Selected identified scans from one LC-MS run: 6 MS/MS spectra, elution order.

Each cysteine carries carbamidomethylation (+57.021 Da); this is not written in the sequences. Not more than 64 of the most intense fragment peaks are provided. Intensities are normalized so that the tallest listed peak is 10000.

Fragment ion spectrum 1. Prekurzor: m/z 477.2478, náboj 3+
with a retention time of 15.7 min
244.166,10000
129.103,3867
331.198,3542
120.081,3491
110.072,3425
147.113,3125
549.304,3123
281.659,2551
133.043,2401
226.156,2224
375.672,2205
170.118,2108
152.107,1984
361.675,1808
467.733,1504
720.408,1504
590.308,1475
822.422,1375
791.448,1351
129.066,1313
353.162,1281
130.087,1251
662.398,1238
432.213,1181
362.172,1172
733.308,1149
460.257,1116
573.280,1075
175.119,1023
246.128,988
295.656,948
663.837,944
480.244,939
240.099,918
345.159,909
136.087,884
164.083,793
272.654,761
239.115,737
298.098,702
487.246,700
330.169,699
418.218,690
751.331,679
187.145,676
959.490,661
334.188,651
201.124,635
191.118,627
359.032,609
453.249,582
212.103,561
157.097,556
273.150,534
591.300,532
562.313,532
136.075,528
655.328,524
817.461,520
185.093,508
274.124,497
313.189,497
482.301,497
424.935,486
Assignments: y(1) = 147.113 | y(2) = 244.166 | y(3) = 331.198 | y(5) = 549.304 | y(7) = 822.422 | y(8)++ = 480.244 | y(1)-H2O = 129.103 | y(1)-NH3 = 130.087 | y(2)-H2O = 226.156 | y(3)-H2O = 313.189 | y(3)-H2O++ = 157.097 | y(4)-H2O = 460.257 | b(2)-H2O = 239.115 | b(2)-NH3 = 240.099 | b(3)-H2O = 453.249 | b(4)-H2O = 590.308 | b(4)-H2O++ = 295.656 | b(5)-H2O++ = 375.672 | b(6)-H2O++ = 432.213 | b(7)-H2O++ = 467.733 | SP internal = 185.093 | CL-CO internal = 246.128 | CL internal = 274.124 | HC internal = 298.098 | CLA internal = 345.159 | Imm-H = 110.072 | Imm-F = 120.081 | Imm-C(cam) = 133.043
Interpretation: QQK(+86.04)HCLAFSPK - probable
Calculated monoisotopic mass: 1428.7184 Da
Bond coverage: 6 of 10
From protein: Protein shisa-4 (Shisa4, Q8CA71)
Precursor neutral mass: 1428.722 Da

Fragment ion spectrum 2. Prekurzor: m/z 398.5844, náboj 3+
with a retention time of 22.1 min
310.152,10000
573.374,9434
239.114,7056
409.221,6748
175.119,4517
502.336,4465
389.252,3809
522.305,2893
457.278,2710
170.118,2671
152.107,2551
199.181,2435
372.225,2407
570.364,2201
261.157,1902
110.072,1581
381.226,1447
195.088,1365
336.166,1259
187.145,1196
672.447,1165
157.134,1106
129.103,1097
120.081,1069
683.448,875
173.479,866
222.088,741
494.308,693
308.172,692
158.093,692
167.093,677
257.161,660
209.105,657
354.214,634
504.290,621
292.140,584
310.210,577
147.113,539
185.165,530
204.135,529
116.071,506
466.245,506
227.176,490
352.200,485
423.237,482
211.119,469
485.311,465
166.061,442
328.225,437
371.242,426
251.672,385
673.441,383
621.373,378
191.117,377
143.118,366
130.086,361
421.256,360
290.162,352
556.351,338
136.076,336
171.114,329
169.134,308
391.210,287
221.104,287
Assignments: y(1) = 175.119 | y(2) = 389.252 | y(3) = 502.336 | y(3)++ = 251.672 | y(4) = 573.374 | y(5) = 672.447 | b(2) = 239.114 | b(3) = 310.152 | b(4) = 409.221 | b(5) = 522.305 | b(6) = 621.373 | y(1)-NH3 = 158.093 | y(2)-H2O = 371.242 | y(2)-NH3 = 372.225 | y(3)-NH3 = 485.311 | y(4)-NH3 = 556.351 | b(2)-H2O = 221.104 | b(3)-H2O = 292.140 | b(4)-H2O = 391.210 | b(5)-H2O = 504.290 | a(2) = 211.119 | a(4) = 381.226 | a(5) = 494.308 | AV-CO internal = 143.118 | AV internal = 171.114 | HA internal = 209.105 | HAV internal = 308.172 | LK(+86.04) internal = 328.225 | HAVL internal = 421.256 | Imm-H = 110.072
Interpretation: THAVLVALK(+86.04)R - probable
Calculated monoisotopic mass: 1192.7292 Da
Bond coverage: 8 of 9
From protein: Proteasome subunit alpha type-1 (Psma1, Q9R1P4)
Precursor neutral mass: 1192.731 Da

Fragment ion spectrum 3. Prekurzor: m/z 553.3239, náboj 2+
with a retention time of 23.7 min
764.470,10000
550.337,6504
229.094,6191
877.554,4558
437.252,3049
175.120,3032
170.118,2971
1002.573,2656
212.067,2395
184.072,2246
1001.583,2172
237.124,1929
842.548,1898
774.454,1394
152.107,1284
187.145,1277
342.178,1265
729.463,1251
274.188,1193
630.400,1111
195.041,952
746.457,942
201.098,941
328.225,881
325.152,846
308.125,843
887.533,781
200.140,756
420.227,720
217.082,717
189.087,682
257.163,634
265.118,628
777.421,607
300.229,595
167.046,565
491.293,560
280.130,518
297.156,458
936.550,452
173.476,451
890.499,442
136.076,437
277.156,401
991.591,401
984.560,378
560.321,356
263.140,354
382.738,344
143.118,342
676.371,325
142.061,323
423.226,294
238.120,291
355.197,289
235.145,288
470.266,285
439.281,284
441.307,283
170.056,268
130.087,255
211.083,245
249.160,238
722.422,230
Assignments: y(1) = 175.120 | y(2) = 274.188 | y(3) = 437.252 | y(4) = 550.337 | y(5) = 764.470 | y(5)++ = 382.738 | y(6) = 877.554 | y(6)++ = 439.281 | y(7) = 991.591 | b(2) = 229.094 | b(3) = 342.178 | y(2)-NH3 = 257.163 | y(3)-NH3 = 420.227 | b(2)-H2O = 211.083 | b(2)-NH3 = 212.067 | b(3)-NH3 = 325.152 | a(2) = 201.098 | YV-CO internal = 235.145 | LY-CO internal = 249.160 | YV internal = 263.140 | LY internal = 277.156 | IK(+86.04)-CO internal = 300.229 | IK(+86.04) internal = 328.225 | IK(+86.04)L internal = 441.307 | Imm-Y = 136.076
Interpretation: NNIK(+86.04)LYVR - probable
Calculated monoisotopic mass: 1104.6291 Da
Bond coverage: 7 of 7
Precursor neutral mass: 1104.633 Da

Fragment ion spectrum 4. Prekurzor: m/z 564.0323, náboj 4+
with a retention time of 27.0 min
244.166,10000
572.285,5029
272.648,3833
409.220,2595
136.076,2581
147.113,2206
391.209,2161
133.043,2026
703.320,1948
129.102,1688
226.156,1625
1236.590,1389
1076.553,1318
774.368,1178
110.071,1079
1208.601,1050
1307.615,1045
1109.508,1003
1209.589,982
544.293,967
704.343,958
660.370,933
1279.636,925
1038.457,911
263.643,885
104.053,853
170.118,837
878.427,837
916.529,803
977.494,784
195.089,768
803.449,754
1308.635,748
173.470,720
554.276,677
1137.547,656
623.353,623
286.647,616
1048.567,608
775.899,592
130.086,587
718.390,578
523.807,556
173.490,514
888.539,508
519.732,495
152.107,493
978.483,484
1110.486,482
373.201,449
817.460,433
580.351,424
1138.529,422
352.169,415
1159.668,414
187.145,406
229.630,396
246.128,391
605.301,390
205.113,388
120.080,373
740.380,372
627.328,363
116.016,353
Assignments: y(1) = 147.113 | y(2) = 244.166 | y(9)++ = 523.807 | y(10) = 1159.668 | y(10)++ = 580.351 | y(11)++ = 660.370 | y(12)++ = 740.380 | y(13)++ = 775.899 | b(2) = 195.089 | b(3) = 409.220 | b(3)++ = 205.113 | b(4) = 572.285 | b(4)++ = 286.647 | b(5) = 703.320 | b(5)++ = 352.169 | b(6) = 774.368 | y(1)-H2O = 129.102 | y(1)-NH3 = 130.086 | y(2)-H2O = 226.156 | b(3)-H2O = 391.209 | b(4)-H2O = 554.276 | a(4) = 544.293 | Imm-M = 104.053 | Imm-H = 110.071 | Imm-C(cam) = 133.043 | Imm-Y = 136.076
Interpretation: HGK(+86.04)YMACCLLYRGDVVPK - probable
Calculated monoisotopic mass: 2252.0904 Da
Bond coverage: 10 of 17
Precursor neutral mass: 2252.100 Da

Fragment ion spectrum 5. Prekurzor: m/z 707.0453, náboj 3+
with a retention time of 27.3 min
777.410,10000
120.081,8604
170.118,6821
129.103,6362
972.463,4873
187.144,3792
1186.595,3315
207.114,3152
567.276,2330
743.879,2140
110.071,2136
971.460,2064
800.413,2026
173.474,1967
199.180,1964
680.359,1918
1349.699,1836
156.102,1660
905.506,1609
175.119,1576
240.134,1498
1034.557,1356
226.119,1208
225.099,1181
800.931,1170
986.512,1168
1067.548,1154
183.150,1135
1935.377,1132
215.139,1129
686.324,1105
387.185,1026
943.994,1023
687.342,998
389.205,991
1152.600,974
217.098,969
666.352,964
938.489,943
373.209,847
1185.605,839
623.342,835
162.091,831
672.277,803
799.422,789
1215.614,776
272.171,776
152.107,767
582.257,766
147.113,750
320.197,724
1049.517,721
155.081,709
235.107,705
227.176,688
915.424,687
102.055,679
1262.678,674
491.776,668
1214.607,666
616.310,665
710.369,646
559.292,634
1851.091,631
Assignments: y(1) = 175.119 | y(4) = 567.276 | y(5) = 680.359 | y(6) = 777.410 | y(6)++ = 389.205 | y(7) = 905.506 | y(8) = 1034.557 | y(10) = 1262.678 | y(11) = 1349.699 | y(12)++ = 743.879 | y(13)++ = 800.413 | b(2) = 235.107 | b(8) = 986.512 | b(10) = 1214.607 | y(11)-H2O++ = 666.352 | b(2)-H2O = 217.098 | b(9)-H2O = 1067.548 | a(2) = 207.114 | HS internal = 225.099 | SAK(+86.04) internal = 373.209 | Imm-E = 102.055 | Imm-H = 110.071 | Imm-F = 120.081 | b(10) isotope = 1215.614
Interpretation: FSAK(+86.04)LHSEVEKPLMNFR - probable
Calculated monoisotopic mass: 2118.0932 Da
Bond coverage: 12 of 16
From protein: Growth arrest-specific protein 7 (Gas7, Q60780)
Precursor neutral mass: 2118.114 Da

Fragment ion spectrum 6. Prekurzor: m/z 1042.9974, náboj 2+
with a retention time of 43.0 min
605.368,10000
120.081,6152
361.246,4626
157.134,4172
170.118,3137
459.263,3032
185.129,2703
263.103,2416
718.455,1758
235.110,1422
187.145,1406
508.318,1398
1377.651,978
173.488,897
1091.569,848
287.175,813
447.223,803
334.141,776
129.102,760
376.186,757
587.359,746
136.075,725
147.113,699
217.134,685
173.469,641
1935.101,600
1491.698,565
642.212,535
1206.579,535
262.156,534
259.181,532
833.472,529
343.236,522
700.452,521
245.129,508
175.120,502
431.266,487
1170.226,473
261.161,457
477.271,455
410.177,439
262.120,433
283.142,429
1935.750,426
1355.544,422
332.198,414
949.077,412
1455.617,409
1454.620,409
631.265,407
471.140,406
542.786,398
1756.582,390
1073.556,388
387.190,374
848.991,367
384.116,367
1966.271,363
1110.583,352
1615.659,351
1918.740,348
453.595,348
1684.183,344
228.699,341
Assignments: y(1) = 147.113 | y(2) = 361.246 | y(3) = 508.318 | y(4) = 605.368 | y(5) = 718.455 | y(6) = 833.472 | y(8) = 1091.569 | y(9) = 1206.579 | y(11) = 1377.651 | y(12) = 1491.698 | b(2) = 185.129 | b(3) = 332.198 | b(4) = 447.223 | y(1)-H2O = 129.102 | y(2)-H2O = 343.236 | y(4)-H2O = 587.359 | y(8)-H2O = 1073.556 | a(2) = 157.134 | PF-CO internal = 217.134 | FD-CO internal = 235.110 | PF internal = 245.129 | LF internal = 261.161 | FN internal = 262.120 | FD internal = 263.103 | LFD internal = 376.186 | PFK(+86.04) internal = 459.263 | Imm-F = 120.081
Interpretation: ALFDFNGNDEEDLPFK(+86.04)K - probable
Calculated monoisotopic mass: 2083.9739 Da
Bond coverage: 13 of 16
From protein: Adapter molecule crk (Crk, Q64010)
Precursor neutral mass: 2083.980 Da

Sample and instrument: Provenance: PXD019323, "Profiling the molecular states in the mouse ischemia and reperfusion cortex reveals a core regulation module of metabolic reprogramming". This sample is of Mus musculus origin. The study examines how lactate accumulating during the ischemia stage of ischemic stroke affects brain injury through protein lysine lactylation. Label-free proteome and lactylproteome profiling compared mouse ischemic cortex from sham mice, mice after 6 h ischemia, and mice after 1.5 h ischemia plus 24 h reperfusion, with three replicates per group. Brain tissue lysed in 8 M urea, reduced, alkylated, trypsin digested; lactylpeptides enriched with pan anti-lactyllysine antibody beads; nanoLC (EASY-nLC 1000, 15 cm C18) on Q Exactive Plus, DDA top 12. Digestion enzyme: trypsin. Measured on Q Exactive Plus (HCD).